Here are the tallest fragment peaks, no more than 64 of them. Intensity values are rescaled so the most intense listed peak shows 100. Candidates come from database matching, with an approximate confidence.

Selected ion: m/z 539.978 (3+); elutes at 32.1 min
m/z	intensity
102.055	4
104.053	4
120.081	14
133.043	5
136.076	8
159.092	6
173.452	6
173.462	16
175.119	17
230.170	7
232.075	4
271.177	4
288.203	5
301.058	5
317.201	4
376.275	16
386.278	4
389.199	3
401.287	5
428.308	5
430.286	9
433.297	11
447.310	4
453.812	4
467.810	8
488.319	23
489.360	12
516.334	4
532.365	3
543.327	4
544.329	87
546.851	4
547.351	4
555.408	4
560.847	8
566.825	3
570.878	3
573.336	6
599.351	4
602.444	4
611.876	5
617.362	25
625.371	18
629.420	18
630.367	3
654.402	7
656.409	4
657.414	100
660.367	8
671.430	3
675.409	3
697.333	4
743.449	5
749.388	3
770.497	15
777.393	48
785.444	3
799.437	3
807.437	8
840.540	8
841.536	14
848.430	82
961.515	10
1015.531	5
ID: (tmt)-SLNLLAC(cam)ESLLR
Confidence: secure
Alternative assignments: -
Mods: a TMT 6/10/11-plex tag on the N-terminus and carbamidomethylation on C7; Elemental formula: C67[13C]4H125N18[15N]O21S; Theoretical neutral mass: 1616.9123 Da; Explained intensity: 66%; Bond coverage: 11 of 11; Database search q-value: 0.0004; Protein match: Tetratricopeptide repeat protein 29 (TTC29, Q8NA56); Species: Homo sapiens; Order not shown by the fragments: none
Peaks accounted for:
102.055 → imm. E
133.043 → imm. C(cam)
175.119 → y1+
230.170 → tag ion
232.075 → int. AC(cam)
271.177 → y2-NH3+
288.203 → y2+
317.201 → b1+
389.199 → y6++
401.287 → y3+
430.286 → b2+
488.319 → y4+
516.334 → a3+
544.329 → b3+
599.351 → y5-H2O+
617.362 → y5+
629.420 → a4+
657.414 → b4+
770.497 → b5+
777.393 → y6+
841.536 → b6+
848.430 → y7+
961.515 → y8+
Likely interfering peptide: (tmt)-VVPEMTEILK(tmt) (3+), giving y1+ 376.275, b2+ 428.308, y2+ 489.360, y3+ 602.444, b4+ 654.402, b5+ 785.444, b7+ 1015.531

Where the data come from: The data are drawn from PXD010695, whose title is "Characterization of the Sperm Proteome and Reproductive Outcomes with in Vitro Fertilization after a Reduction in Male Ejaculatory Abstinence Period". The sample is from Homo sapiens. Conditions of this sample: material: sperm from semen; clinical group: normal. Enzyme used for proteolysis: trypsin. The instrument in this experiment was Orbitrap Fusion; ions were fragmented by HCD.